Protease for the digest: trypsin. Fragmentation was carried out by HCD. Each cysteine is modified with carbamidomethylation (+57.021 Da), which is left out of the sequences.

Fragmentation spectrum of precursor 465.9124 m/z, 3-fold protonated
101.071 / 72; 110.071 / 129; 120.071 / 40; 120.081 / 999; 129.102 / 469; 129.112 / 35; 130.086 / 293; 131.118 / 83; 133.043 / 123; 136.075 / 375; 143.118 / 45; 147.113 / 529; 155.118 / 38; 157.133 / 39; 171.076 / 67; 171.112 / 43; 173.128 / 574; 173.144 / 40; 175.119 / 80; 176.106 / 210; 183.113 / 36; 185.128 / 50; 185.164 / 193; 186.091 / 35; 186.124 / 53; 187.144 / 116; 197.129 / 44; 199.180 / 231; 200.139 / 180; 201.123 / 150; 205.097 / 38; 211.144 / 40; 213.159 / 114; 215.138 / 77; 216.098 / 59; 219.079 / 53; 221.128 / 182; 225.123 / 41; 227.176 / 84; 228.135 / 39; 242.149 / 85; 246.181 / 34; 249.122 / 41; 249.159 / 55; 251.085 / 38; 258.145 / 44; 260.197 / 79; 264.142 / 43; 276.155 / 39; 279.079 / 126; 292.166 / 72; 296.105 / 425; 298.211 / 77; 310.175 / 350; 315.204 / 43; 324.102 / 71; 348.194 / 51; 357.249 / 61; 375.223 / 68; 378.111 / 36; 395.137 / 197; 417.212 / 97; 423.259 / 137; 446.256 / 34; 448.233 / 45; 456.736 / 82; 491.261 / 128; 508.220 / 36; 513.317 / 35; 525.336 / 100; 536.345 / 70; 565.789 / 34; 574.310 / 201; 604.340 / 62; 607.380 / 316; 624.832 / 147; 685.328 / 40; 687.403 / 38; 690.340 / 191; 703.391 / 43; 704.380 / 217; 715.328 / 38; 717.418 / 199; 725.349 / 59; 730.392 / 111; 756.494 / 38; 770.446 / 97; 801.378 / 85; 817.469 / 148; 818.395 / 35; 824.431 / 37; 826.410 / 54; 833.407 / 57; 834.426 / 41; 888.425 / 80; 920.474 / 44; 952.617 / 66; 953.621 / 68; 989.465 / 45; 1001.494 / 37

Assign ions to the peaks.
147.113 y1 | 260.197 y2 | 423.259 y3 | 920.474 y7 | 574.310 y9++ | 624.832 y10++ | 249.122 b2 | 129.102 y1-H2O | 130.086 y1-NH3 | 565.789 y9-NH3++ | 826.410 b7-H2O | 221.128 a2 | 120.081 Imm-F | 129.112 Imm-R | 136.075 Imm-Y

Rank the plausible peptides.
- FTNLDRPEYLK, confident